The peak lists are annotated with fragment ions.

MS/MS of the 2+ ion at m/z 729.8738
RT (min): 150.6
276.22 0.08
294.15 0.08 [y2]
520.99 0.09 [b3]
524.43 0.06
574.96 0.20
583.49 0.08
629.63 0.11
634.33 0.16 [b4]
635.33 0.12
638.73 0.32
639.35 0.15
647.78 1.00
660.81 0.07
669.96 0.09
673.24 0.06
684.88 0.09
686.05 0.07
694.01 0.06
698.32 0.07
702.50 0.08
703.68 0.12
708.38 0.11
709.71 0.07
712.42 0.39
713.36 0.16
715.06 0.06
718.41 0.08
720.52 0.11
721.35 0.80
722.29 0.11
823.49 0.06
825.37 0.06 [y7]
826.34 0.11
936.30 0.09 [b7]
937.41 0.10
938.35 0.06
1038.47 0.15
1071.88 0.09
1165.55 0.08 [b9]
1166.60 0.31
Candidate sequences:
* (+229.16)-AGYLSTNTQQF, 99%
Modified residues: a TMT 6/10/11-plex tag on the N-terminus
Error: -1.6 ppm
Explained intensity: 9%
From protein: Plexin-B2 (Plxnb2, A6K7K6)
Precursor neutral mass: 1457.733 Da
Specificity: one end was not made by the enzyme
Stretches of unproven order: A1-Y3, S5-N7, T8-Q9, Q10-F11

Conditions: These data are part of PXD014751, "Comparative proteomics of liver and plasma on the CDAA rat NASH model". Taxonomy: Rattus norvegicus. Experimental condition: strain: Han Wistar (RjHan:WI); time: 12 weeks on diet; diet: CDAA and CSAA animals mixed in one TMT plex. Protein digestion was performed with trypsin. Acquisition: CID on Orbitrap Fusion Lumos. The fragment scans are low resolution (about ±0.5 m/z).